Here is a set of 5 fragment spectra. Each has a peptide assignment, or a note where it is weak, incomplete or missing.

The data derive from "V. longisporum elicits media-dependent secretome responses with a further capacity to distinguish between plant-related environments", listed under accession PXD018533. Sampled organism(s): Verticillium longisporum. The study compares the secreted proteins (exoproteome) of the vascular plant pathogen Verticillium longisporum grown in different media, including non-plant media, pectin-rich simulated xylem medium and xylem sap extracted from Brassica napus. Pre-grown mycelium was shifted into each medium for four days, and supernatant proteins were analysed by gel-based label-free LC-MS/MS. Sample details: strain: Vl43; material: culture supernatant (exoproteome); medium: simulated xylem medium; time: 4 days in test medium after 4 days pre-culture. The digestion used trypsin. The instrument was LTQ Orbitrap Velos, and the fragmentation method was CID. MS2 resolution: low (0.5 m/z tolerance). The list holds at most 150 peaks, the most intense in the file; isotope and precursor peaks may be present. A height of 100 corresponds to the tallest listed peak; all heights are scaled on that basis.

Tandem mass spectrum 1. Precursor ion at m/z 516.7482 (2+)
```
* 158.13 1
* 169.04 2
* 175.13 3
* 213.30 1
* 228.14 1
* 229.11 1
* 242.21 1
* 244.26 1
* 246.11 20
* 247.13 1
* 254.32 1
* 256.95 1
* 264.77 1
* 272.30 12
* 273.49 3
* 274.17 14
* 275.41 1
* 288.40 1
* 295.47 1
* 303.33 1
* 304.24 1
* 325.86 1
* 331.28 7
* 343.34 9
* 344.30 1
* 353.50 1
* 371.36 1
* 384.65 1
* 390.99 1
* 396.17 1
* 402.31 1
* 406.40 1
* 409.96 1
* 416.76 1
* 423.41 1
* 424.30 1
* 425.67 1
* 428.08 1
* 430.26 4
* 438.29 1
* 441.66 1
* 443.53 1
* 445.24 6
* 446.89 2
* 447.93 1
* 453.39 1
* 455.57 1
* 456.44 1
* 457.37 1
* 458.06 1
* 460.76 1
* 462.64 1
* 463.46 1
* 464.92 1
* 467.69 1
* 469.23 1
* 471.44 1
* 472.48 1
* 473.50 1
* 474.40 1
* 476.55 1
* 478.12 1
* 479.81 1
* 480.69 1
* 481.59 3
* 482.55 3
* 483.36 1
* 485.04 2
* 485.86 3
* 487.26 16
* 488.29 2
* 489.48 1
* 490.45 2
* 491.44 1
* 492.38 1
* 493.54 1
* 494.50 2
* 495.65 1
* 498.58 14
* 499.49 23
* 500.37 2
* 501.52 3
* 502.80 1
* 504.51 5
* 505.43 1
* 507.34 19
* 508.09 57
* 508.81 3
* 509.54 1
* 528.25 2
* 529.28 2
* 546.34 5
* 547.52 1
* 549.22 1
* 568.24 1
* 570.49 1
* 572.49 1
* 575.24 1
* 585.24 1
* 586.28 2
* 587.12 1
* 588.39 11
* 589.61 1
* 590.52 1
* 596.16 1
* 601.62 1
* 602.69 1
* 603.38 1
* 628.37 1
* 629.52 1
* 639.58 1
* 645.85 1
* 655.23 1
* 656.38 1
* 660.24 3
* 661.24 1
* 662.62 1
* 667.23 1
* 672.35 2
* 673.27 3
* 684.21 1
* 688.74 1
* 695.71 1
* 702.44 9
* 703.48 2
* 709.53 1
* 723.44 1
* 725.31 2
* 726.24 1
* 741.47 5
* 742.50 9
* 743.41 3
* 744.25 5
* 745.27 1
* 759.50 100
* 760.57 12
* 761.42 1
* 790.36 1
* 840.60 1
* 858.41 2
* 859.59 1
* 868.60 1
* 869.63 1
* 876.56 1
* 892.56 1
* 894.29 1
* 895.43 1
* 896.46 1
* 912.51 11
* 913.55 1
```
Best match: C[Propionamide]VGNTGSAPR
Estimated confidence: leaning
Alternative assignments: none in contention
Assignments: 175.13 is y1, 246.11 is a2, 272.30 is y2, 274.17 is b2, 331.28 is b3, 343.34 is y3, 430.26 is y4, 445.24 is b4, 487.26 is y5, 488.29 is y5 M+1, 508.09 is precursor-H2O²⁺, 528.25 is b5-H2O, 546.34 is b5, 547.52 is b5 M+1, 588.39 is y6, 673.27 is b7-NH3, 702.44 is y7, 703.48 is y7 M+1, 741.47 is y8-H2O, 742.50 is y8-NH3, 759.50 is y8, 760.57 is y8 M+1, 858.41 is b9, 859.59 is b9 M+1

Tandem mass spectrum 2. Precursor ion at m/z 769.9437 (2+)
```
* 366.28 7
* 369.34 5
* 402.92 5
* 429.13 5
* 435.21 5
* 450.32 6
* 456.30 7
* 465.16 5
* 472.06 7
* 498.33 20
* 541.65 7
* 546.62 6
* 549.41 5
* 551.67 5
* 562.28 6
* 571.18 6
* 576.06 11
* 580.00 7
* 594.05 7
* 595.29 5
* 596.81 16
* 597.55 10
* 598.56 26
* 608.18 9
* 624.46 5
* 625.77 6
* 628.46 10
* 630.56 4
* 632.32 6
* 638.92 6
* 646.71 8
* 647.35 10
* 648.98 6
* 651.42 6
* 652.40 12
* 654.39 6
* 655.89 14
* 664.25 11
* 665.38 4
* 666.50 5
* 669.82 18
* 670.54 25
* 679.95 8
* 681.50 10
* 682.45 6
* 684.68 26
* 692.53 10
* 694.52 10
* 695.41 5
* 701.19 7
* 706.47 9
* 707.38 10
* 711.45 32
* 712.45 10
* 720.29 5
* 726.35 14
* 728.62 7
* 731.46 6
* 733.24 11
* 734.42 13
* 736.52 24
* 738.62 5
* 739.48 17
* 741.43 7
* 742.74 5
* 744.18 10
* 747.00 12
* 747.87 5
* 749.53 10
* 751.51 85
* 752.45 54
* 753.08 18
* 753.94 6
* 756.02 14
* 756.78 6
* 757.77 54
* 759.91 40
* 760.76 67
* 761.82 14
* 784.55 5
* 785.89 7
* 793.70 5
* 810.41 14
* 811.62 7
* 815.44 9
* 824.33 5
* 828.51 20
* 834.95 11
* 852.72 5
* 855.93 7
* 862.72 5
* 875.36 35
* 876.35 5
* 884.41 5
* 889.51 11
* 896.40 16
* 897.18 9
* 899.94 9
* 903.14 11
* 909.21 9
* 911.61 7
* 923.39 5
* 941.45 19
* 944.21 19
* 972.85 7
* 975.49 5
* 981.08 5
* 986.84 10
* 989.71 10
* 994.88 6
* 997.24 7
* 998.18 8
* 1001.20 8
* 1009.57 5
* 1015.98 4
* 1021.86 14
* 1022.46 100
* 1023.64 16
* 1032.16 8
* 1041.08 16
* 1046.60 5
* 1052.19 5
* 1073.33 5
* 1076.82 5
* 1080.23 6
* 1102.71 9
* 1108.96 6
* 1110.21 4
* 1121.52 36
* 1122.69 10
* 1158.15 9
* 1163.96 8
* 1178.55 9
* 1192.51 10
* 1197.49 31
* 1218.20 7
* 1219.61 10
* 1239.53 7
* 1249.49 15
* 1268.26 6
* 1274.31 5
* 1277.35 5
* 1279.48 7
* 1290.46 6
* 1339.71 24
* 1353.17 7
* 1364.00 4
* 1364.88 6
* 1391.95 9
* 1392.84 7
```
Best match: AVEN[Deamidated]VNTVIGPALIK
Estimated confidence: leaning
Alternative assignments: AVENVN[Deamidated]TVIGPALIK, doubtful
Assignments (first sequence): 598.56 is y6, 628.46 is b6, 694.52 is y7-NH3, 695.41 is y7-NH3 M+1, 711.45 is y7, 712.45 is y7 M+1, 734.42 is y14²⁺, 760.76 is precursor-H2O²⁺, 810.41 is b8-H2O or y8, 828.51 is b8, 911.61 is y9, 941.45 is b9

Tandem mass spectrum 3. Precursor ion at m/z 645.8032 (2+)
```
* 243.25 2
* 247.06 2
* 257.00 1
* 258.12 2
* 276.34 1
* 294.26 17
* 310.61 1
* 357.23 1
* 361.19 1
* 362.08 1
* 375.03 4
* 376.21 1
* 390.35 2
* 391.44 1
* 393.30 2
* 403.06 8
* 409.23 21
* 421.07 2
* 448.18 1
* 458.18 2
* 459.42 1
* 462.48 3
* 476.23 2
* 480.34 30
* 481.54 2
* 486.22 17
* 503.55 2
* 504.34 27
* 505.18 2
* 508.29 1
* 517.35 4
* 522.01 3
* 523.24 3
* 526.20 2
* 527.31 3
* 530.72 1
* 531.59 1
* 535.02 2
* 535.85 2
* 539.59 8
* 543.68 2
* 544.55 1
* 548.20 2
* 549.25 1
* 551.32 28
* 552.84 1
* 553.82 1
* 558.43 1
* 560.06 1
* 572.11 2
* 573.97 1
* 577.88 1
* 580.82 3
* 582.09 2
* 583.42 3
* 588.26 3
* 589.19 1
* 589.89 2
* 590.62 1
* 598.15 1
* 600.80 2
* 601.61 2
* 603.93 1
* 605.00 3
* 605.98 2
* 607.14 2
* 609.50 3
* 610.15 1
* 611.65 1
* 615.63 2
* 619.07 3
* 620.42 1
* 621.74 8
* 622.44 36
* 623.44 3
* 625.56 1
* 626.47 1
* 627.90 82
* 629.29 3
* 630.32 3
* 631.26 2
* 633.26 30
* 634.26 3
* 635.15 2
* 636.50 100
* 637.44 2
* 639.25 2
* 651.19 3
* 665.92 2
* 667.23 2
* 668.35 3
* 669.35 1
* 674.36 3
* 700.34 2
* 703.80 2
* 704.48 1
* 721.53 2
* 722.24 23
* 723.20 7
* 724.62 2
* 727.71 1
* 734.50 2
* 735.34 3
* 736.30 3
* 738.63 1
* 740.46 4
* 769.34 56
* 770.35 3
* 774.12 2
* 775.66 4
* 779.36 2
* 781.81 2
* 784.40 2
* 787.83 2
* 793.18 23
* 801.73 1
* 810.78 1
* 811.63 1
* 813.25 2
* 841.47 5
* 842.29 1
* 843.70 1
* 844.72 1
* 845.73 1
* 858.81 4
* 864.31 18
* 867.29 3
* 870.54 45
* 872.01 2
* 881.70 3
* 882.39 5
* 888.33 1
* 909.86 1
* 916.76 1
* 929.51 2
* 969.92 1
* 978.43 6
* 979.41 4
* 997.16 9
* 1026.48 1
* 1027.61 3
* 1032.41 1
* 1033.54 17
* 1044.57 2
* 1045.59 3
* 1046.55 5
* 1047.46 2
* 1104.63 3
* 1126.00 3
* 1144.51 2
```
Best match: Q[Deamidated]GAYTFAAADFK
Estimated confidence: confident
Alternative assignments: none in contention
Theoretical neutral mass: 1289.5928 Da; Intensity explained: 51%; Residues whose order the peaks leave open: Q1-G2, F11-K12
Assignments: 294.26 is y2, 393.30 is a4, 403.06 is b4-H2O, 409.23 is y3, 421.07 is b4, 480.34 is y4, 504.34 is b5-H2O, 551.32 is y5, 622.44 is y6, 623.44 is y6 M+1, 636.50 is precursor-H2O²⁺, 722.24 is b7-H2O, 740.46 is b7, 769.34 is y7, 770.35 is y7 M+1, 864.31 is b9-H2O, 870.54 is y8, 882.39 is b9, 1033.54 is y9, 1104.63 is y10

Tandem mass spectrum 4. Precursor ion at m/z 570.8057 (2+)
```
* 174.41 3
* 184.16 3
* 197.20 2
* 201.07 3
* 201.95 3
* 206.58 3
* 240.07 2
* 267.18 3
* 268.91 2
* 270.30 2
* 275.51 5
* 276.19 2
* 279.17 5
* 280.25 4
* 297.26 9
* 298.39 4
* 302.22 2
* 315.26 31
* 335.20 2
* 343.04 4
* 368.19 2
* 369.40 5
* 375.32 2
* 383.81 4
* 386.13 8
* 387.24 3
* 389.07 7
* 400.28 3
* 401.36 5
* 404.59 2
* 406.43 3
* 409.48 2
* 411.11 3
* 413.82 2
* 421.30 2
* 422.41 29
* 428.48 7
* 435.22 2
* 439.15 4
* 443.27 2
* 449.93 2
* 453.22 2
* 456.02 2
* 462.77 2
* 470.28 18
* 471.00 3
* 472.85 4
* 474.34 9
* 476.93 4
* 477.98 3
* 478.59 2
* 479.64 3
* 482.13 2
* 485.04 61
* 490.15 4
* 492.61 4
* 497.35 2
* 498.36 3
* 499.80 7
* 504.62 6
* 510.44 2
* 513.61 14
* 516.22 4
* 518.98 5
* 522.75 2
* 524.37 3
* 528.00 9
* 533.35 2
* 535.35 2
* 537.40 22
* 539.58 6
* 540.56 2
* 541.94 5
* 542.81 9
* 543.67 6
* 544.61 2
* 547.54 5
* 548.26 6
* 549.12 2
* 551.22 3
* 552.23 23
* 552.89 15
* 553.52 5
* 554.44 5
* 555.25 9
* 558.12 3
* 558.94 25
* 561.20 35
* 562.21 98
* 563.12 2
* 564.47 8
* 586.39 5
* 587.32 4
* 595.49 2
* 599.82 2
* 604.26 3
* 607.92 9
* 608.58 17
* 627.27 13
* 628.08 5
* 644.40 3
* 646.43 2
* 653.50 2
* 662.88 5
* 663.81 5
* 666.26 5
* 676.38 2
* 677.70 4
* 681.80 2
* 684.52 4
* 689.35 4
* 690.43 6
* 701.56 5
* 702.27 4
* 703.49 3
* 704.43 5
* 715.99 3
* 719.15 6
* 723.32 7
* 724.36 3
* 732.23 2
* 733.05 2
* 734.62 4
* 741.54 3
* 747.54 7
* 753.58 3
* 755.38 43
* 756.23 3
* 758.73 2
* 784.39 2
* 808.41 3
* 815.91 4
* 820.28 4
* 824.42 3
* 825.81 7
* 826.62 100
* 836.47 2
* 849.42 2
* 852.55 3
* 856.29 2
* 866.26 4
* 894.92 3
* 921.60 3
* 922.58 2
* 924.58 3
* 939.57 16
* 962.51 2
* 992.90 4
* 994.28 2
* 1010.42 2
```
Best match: NSIAFAN[Deamidated]FKK
Estimated confidence: confident
Alternative assignments: none in contention
Theoretical neutral mass: 1139.5975 Da; Intensity explained: 38%; Residues whose order the peaks leave open: N1-S2, F8-K10
Assignments: 184.16 is b2-H2O, 297.26 is b3-H2O, 315.26 is b3, 386.13 is b4, 422.41 is y3, 470.28 is y8²⁺, 533.35 is b5, 537.40 is y4, 562.21 is precursor-H2O²⁺, 586.39 is b6-H2O, 608.58 is y5, 755.38 is y6, 756.23 is y6 M+1, 826.62 is y7, 939.57 is y8

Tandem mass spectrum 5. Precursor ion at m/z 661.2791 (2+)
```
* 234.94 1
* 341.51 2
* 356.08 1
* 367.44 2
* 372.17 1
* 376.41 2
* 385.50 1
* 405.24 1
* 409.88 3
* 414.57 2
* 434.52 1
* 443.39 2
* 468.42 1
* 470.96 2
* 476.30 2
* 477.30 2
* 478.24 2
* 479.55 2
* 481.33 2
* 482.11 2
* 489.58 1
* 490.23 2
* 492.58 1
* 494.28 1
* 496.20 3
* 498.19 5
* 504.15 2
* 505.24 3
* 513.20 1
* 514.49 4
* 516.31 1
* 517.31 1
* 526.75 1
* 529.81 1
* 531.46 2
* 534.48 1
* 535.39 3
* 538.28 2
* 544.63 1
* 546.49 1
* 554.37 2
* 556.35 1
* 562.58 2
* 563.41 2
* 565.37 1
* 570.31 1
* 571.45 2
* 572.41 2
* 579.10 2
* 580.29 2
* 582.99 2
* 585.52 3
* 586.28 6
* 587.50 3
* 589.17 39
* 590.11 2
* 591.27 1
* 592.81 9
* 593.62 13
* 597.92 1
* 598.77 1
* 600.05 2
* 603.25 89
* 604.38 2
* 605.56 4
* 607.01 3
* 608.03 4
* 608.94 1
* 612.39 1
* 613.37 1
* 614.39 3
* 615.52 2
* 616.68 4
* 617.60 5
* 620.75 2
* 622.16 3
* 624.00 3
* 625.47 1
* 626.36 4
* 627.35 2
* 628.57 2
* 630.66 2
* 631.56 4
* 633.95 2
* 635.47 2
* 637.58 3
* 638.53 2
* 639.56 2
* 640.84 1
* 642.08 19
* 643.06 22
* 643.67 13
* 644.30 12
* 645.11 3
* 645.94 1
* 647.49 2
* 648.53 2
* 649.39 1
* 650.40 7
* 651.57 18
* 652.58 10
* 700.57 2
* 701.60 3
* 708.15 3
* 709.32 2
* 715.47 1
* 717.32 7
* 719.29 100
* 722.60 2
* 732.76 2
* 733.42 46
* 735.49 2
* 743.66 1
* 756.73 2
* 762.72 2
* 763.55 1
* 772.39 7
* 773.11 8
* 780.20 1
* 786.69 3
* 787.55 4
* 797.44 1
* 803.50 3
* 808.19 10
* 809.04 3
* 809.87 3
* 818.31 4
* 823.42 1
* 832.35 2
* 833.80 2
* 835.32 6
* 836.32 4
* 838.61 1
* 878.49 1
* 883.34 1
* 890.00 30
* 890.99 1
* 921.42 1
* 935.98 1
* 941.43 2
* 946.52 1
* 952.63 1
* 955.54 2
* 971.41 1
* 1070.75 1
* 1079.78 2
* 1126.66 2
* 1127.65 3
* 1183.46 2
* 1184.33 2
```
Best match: SC[Propionamide]QNVPSPATC[Carbamidomethyl]S
Estimated confidence: doubtful
Alternative assignments: none in contention
Assignments: 476.30 is a4, 504.15 is b4, 535.39 is y5, 586.28 is b5-NH3, 603.25 is b5, 604.38 is b5 M+1, 622.16 is y6, 719.29 is y7, 818.31 is y8, 955.54 is b9